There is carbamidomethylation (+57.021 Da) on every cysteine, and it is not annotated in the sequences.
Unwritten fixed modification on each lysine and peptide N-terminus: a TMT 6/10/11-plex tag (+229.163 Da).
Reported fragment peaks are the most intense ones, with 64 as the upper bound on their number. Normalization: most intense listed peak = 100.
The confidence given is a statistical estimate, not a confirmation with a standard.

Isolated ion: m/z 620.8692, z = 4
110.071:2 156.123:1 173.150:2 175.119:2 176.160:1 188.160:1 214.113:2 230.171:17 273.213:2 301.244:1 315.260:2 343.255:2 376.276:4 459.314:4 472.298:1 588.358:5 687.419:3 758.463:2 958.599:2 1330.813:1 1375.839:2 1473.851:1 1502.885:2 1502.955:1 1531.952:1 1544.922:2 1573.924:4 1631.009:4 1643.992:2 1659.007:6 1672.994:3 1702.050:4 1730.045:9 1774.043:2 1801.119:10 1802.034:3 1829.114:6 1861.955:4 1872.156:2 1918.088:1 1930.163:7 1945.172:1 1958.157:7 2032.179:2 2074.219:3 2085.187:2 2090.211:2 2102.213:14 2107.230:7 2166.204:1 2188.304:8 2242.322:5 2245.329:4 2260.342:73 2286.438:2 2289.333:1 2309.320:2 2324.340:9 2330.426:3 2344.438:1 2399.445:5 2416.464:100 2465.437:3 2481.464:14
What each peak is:
y1 +K: 376.276
b1 +I: 343.255
b2 +E: 472.298
b4 +KE: 958.599
b8: 1659.007
b9 +A: 1730.045
b10 +V: 1829.114
b11 +E: 1958.157
y2-CH4SO: 459.314
y3-CH4SO: 588.358
y5-CH4SO: 758.463
y8-CH4SO: 1330.813
y11-CH4SO: 1945.172
y12-CH4SO: 2074.219
a1: 315.260
a8: 1631.009
a9: 1702.050
a10: 1801.119
a11: 1930.163
tag ion: 230.171
Peptide matches:
1. IEKEQSKQAVEM(ox)K (probable, 90%)
Modified residues: oxidation on M12; Monoisotopic mass: 2479.4491 Da; Error: -0.6 ppm; Backbone bonds with an ion: 8 of 12; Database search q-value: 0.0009; Protein: Heterogeneous nuclear ribonucleoproteins C1/C2 (HNRNPC, P07910); Position in protein: 217-229; Species: Homo sapiens; Measured neutral mass: 2479.448 Da; Stretches of unproven order: K3-E4, Q5-Q8

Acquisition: The sample was sourced from Homo sapiens. The protease here was trypsin. Measured on Q Exactive HF-X. Where isotope peaks gave a fragment's charge, it was converted to its singly charged m/z.